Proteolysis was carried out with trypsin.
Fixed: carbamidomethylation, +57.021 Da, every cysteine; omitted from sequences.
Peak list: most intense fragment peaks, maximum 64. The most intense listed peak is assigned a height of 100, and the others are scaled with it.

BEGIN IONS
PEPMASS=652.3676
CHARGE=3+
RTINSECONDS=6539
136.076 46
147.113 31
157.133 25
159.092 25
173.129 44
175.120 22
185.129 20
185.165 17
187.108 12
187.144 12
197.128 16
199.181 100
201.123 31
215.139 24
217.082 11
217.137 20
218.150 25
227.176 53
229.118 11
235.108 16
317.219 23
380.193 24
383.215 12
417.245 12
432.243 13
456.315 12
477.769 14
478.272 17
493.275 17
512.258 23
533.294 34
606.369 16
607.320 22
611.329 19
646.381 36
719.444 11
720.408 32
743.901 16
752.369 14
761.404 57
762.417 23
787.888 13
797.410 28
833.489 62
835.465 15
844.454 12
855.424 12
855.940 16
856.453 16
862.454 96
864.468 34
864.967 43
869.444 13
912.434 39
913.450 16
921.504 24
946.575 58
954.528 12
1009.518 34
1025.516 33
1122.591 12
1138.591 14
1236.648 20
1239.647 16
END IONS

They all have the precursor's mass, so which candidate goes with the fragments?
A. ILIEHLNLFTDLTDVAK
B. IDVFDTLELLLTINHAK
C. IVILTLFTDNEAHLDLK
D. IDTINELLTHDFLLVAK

A
b and y ions with a match: 19 for A, 4 for B, 2 for C and 5 for D.

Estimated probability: 99%
Annotation:
147.113 y1
187.144 int(LT-CO)
197.128 int(LT-H2O)
199.181 a2
201.123 y2-NH3
215.139 int(LT)
217.082 int(TD)
218.150 y2
227.176 b2
229.118 int(DL)
317.219 y3
380.193 int(IEH)
417.245 b7²⁺
432.243 y4
493.275 int(LIEH)
533.294 y5
606.369 b5
646.381 y6
719.444 b6
743.901 y13²⁺
761.404 y7
833.489 b7
856.453 y15-NH3²⁺
862.454 y8
864.967 y15²⁺
921.504 y16²⁺
946.575 b8
1009.518 y9
1236.648 y11